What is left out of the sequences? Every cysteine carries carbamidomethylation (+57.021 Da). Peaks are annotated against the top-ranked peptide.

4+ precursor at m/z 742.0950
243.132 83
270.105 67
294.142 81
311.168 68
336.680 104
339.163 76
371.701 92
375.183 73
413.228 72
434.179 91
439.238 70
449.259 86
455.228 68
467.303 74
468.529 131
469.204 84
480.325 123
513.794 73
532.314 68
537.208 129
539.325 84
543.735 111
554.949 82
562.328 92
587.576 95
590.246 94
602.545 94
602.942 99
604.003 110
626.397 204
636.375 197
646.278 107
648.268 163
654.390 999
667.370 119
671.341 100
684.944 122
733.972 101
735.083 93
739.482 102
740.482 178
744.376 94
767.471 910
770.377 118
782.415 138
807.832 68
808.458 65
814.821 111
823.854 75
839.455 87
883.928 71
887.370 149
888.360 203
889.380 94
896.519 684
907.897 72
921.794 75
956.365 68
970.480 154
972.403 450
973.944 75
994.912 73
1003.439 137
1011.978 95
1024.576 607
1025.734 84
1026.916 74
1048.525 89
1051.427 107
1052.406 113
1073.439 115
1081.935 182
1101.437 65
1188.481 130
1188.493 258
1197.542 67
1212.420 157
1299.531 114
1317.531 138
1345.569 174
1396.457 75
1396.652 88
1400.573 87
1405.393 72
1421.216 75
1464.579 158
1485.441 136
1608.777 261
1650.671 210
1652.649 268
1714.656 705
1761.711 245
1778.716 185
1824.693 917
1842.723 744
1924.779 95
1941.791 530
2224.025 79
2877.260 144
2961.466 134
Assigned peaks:
| m/z | ion |
|---|---|
| 413.228 | y3 +THR |
| 888.360 | y7 |
| 1051.427 | y8 +Y |
| 1188.493 | y9 +H |
| 1317.531 | y10 +E |
| 1464.579 | y11 +M(+15.99) |
| 1714.656 | y13 +SY |
| 1842.723 | y14 +Q |
| 1941.791 | y15 +V |
| 480.325 | b4 |
| 654.390 | b6 +SS |
| 767.471 | b7 +I |
| 896.519 | b8 +E |
| 1024.576 | b9 +Q |
| 562.328 | b10++ +V |
| 1299.531 | y10-H2O |
| 1400.573 | y11-CH4SO |
| 1650.671 | y13-CH4SO |
| 1778.716 | y14-CH4SO |
| 1824.693 | y14-H2O |
| 1924.779 | y15-NH3 |
| 1026.916 | y16-NH3++ |
| 636.375 | b6-H2O |
| 626.397 | a6 |
| 739.482 | a7 |
| 243.132 | int(IE) |
Peptide: IRPISSIEQVQSYM(+15.99)EHYCNNSTHR (0.99)
Modifications: oxidation on M14
Formula: C124H193N39O42S2
Monoisotopic mass: 2964.3607 Da
Intensity explained: 51%
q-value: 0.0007
From protein: Sperm acrosome-associated protein 9 (Spaca9, Q7TPM5)
Precursor neutral mass: 2964.351 Da
Order not shown by the fragments: I1-I4, S12-Y13, C18-S21, T22-R24

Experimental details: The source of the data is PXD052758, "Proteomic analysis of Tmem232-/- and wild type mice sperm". Species: Mus musculus. Sperm lysed in 8 M urea with protease inhibitors, sonicated, BCA-quantified, trypsin-digested, TMT-labelled; UPLC coupled to timsTOF Pro; MaxQuant search against UniProt mouse. The sample: material: sperm from caudal epididymis; time: 8 weeks old; multiplexed genotypes: Tmem232 knockout and wild type. The enzyme used for digestion was trypsin. MS used: timsTOF Pro. The peak lists were processed by MaxQuant, which moves fragments of known charge to their 1+ m/z.